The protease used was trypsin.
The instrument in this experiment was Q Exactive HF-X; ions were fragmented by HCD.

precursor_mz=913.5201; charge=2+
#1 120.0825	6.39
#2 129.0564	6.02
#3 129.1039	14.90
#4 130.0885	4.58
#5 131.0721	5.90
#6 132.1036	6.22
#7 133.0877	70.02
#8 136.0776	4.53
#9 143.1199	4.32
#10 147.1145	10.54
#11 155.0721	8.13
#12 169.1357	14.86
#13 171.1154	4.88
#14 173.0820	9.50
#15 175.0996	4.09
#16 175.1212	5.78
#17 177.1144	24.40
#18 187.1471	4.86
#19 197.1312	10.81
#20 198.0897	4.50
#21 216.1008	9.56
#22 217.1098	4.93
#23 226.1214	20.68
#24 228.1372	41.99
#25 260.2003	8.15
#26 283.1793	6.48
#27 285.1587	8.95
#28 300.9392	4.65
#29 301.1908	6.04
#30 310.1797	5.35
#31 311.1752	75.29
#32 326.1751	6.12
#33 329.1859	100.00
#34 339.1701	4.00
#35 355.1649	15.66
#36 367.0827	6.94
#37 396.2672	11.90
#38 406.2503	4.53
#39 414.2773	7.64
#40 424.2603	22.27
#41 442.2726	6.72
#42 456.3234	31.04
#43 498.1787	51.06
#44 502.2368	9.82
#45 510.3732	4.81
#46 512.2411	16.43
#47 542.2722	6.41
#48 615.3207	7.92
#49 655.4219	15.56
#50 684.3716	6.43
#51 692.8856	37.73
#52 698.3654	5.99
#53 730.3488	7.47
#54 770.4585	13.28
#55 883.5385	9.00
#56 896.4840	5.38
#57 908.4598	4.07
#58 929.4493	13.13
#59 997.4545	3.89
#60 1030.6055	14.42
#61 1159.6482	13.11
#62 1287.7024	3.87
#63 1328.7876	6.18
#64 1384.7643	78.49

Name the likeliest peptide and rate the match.
INTLPQEFIDAQPVLK 99%

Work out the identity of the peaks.
120.0825 is imm F, 129.1039 is y1-H2O, 130.0885 is y1-NH3, 147.1145 is y1, 169.1357 is internal-PV-CO, 197.1312 is internal-PV, 198.0897 is internal-NT-H2O, 216.1008 is internal-NT, 226.1214 is internal-PQ, 228.1372 is b2, 260.2003 is y2, 301.1908 is a3, 311.1752 is b3-H2O, 329.1859 is b3, 355.1649 is internal-PQE, 414.2773 is a4, 424.2603 is b4-H2O, 442.2726 is b4, 456.3234 is y4, 502.2368 is internal-PQEF, 615.3207 is internal-PQEFI, 655.4219 is y6, 684.3716 is y12-NH3++, 692.8856 is y12++, 730.3488 is internal-PQEFID, 883.5385 is y8, 1030.6055 is y9, 1159.6482 is y10, 1287.7024 is y11, 1384.7643 is y12

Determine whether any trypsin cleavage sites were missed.
No.

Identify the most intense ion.
m/z 329.1859: b3, the first 3 residues (INT), charge 1+.